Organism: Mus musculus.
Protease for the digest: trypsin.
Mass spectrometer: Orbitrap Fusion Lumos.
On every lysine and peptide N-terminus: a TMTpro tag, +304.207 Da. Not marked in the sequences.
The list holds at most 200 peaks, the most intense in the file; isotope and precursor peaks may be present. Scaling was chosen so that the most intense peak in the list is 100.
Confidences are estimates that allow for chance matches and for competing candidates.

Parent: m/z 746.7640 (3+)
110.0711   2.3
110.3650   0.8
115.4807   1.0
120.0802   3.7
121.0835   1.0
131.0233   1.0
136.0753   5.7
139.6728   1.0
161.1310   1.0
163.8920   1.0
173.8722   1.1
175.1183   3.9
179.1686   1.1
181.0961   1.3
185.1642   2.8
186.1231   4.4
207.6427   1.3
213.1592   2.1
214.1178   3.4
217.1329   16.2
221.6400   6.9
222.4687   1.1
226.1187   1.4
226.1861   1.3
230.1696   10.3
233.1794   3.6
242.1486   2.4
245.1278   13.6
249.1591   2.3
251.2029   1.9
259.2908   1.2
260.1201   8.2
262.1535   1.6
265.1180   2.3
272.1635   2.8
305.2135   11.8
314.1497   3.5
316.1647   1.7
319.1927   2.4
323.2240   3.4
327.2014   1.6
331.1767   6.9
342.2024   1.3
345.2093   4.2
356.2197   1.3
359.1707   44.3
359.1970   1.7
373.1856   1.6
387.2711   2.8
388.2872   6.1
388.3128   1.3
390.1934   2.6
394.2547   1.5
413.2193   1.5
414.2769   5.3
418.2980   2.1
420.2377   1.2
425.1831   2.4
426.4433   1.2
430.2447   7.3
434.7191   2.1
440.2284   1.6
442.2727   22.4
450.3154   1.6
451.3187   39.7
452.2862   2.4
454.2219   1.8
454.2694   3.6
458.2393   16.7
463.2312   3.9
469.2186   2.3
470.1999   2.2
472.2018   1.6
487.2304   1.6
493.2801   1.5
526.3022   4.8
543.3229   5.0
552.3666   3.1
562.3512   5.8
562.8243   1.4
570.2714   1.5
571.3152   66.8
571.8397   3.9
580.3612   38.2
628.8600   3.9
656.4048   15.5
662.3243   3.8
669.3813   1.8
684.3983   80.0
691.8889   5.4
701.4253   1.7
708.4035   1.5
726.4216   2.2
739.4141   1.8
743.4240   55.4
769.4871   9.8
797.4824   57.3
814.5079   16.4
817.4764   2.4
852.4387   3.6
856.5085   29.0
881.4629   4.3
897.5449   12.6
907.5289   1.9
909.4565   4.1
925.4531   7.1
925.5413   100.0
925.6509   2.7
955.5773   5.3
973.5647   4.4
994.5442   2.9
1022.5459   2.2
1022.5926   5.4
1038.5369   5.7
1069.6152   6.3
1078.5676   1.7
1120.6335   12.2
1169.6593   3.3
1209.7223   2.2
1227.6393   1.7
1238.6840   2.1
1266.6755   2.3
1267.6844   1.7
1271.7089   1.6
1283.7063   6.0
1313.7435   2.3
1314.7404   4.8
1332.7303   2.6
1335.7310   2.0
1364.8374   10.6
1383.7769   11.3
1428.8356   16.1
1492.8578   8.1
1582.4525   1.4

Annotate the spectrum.
451.3187 -> y1, 580.3612 -> y2, 743.4240 -> y3, 856.5085 -> y4, 955.5773 -> y5, 1069.6152 -> y6, 1313.7435 -> y8, 442.2727 -> b1, 221.6400 -> b1++, 571.3152 -> b2, 684.3983 -> b3, 797.4824 -> b4, 925.5413 -> b5, 1022.5926 -> b6, 1169.6593 -> b7, 1283.7063 -> b8, 691.8889 -> b9++, 562.3512 -> y2-H2O, 526.3022 -> y6-H2O++, 907.5289 -> b5-H2O, 454.2694 -> b5-H2O++, 1266.6755 -> b8-NH3, 414.2769 -> a1, 543.3229 -> a2, 656.4048 -> a3, 769.4871 -> a4, 897.5449 -> a5, 185.1642 -> int(VL-CO), 186.1231 -> int(NV-CO), 213.1592 -> int(VL), 214.1178 -> int(NV), 217.1329 -> int(PF-CO), 226.1187 -> int(QP), 242.1486 -> int(LQ), 245.1278 -> int(PF), 327.2014 -> int(NVL), 356.2197 -> int(ELL), 359.1707 -> int(PFN), 373.1856 -> int(QPF), 452.2862 -> int(LLQP), 458.2393 -> int(PFNV), 487.2304 -> int(QPFN), 110.0711 -> imm. H, 120.0802 -> imm. F, 136.0753 -> imm. Y, 305.2135 -> cleaved tag, 121.0835 -> imm. F M+1, 1267.6844 -> b8-NH3 M+1

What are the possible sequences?
1) HELLQPFNVLYEK, near certain

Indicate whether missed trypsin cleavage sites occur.
The peptide contains none.

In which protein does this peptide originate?
Proliferation-associated protein 2G4 (Pa2g4, P50580), residues 299 to 311.